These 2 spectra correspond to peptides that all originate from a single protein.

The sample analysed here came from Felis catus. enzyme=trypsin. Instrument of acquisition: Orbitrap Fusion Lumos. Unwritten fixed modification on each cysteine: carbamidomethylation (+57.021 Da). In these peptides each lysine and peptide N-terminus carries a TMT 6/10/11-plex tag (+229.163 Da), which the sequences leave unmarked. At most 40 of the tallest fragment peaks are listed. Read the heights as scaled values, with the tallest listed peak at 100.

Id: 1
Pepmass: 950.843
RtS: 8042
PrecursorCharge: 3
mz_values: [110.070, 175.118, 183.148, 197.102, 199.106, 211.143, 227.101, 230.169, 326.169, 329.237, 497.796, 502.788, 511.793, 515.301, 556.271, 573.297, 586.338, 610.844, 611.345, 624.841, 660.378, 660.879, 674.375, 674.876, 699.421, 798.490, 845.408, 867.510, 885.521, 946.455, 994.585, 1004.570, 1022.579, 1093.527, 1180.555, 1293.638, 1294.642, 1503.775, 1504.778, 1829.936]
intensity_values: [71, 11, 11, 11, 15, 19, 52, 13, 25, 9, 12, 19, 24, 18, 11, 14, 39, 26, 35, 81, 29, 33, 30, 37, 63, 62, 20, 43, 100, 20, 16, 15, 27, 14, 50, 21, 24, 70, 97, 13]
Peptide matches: {"VGEALVSHPEVPLISFTGSQPTAER": "99%"}
Ions assigned: 175.118 [y1], 573.297 [y5], 845.408 [y8], 946.455 [y9], 1093.527 [y10], 1180.555 [y11], 1293.638 [y12], 1503.775 [y14], 329.237 [b1], 515.301 [b3], 586.338 [b4], 699.421 [b5], 798.490 [b6], 885.521 [b7], 1022.579 [b8], 511.793 [b8 2+], 624.841 [b10 2+], 674.375 [b11 2+], 556.271 [y5-NH3], 867.510 [b7-H2O], 1004.570 [b8-H2O], 502.788 [b8-H2O 2+], 994.585 [a8], 183.148 [int. PL-CO], 199.106 [int. PT], 211.143 [int. PL], 227.101 [int. PE], 326.169 [int. PEV], 110.070 [Imm-H], 230.169 [whole tag], 674.876 [b11 2+ 13C], 1294.642 [y12 13C], 1504.778 [y14 13C]

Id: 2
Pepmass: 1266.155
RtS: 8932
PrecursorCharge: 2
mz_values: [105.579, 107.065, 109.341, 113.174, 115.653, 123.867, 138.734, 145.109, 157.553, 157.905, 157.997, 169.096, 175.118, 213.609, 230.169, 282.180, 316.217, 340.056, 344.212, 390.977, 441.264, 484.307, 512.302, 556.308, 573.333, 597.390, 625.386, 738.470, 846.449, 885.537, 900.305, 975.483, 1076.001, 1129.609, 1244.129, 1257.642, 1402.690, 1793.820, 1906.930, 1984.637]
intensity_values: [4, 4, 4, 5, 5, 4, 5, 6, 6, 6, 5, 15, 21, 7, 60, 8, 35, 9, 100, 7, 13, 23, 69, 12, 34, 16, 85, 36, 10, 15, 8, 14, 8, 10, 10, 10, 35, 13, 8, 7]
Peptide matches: {"NPAIIFEDANLEECIPTTVR": "99%"}
Ions assigned: 175.118 [y1], 573.333 [y5], 846.449 [y7], 975.483 [y8], 1402.690 [y12], 1793.820 [y15], 1906.930 [y16], 344.212 [b1], 441.264 [b2], 512.302 [b3], 625.386 [b4], 738.470 [b5], 885.537 [b6], 1129.609 [b8], 556.308 [y5-NH3], 316.217 [a1], 484.307 [a3], 597.390 [a4], 1257.642 [parent-NH3 2+], 169.096 [int. PA], 282.180 [int. PAI], 230.169 [whole tag]

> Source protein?
Aldehyde dehydrogenase domain-containing protein (ALDH8A1, A0ABI7X8L8).

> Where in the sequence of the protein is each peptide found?
VGEALVSHPEVPLISFTGSQPTAER (245-269), NPAIIFEDANLEECIPTTVR (289-308).

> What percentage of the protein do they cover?
45 of 518 amino acid residues (9%).